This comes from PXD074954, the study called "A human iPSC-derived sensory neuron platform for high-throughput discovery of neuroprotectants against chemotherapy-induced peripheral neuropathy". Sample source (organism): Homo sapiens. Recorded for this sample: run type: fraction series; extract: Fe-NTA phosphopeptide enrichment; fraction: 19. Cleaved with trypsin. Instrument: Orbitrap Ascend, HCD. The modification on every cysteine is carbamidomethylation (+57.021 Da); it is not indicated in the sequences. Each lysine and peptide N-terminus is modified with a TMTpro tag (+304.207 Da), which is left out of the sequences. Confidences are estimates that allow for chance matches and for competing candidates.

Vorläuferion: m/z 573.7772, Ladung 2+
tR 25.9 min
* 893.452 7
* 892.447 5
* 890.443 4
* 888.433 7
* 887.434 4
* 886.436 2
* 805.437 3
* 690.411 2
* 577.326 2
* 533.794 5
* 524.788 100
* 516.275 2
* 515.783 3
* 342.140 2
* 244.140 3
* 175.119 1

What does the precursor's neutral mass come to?
In daltons, 1145.540, from (m/z − 1.00728) × 2.

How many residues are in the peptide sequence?
The peptide has 7 residues.

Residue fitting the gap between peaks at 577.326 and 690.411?
A difference of 113.085 is observed; it matches leucine or isoleucine (L/I), residue mass 113.084.

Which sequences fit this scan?
SQGLDS[+79.9663]R
Confidence: confident, 99%

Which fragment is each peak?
{"175.119": "y1 +R", "577.326": "b3 +SQG", "690.411": "b4 +L", "805.437": "b5 +D", "244.140": "y2-98", "524.788": "parent-98^2"}

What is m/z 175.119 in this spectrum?
The peak at m/z 175.119 is assigned to y1, which represents the last residue (R), charge 1+.

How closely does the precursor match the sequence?
Error in ppm: -0.4 (calculated m/z 573.7774).